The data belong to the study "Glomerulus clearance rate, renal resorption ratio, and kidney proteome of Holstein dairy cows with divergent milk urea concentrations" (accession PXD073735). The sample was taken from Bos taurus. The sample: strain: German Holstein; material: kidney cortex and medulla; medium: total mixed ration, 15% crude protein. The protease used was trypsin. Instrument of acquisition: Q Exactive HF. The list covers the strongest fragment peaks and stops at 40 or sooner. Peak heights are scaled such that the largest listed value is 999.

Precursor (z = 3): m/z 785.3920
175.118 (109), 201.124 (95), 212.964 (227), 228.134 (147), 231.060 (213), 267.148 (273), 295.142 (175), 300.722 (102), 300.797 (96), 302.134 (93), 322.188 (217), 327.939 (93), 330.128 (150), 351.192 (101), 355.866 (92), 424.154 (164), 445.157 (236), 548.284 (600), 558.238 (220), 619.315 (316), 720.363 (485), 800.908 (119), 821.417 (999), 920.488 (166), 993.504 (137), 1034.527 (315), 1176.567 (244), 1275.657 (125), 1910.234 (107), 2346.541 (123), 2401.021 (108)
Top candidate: DDVDILM[Oxidation]EFLLNVTTAPEFR - confident, 99%
Mods: oxidation on M7
Matched intensity: 68%
Observed mass: 2353.154 Da
Residues the ladder does not order: L6-L11, P17-E18
Explained peaks:
175.118 109 y1
201.124 95 internal VT
212.964 227 n/a
228.134 147 internal LN
231.060 213 b2
267.148 273 n/a
295.142 175 n/a
300.722 102 n/a
300.797 96 n/a
302.134 93 a3
322.188 217 y2
327.939 93 n/a
330.128 150 b3
351.192 101 n/a
355.866 92 n/a
424.154 164 internal M[Oxidation]EF
445.157 236 b4
548.284 600 y4
558.238 220 b5
619.315 316 y5
720.363 485 y6
800.908 119 n/a
821.417 999 y7
920.488 166 y8
993.504 137 n/a
1034.527 315 y9
1176.567 244 n/a
1275.657 125 n/a
1910.234 107 n/a
2346.541 123 n/a
2401.021 108 n/a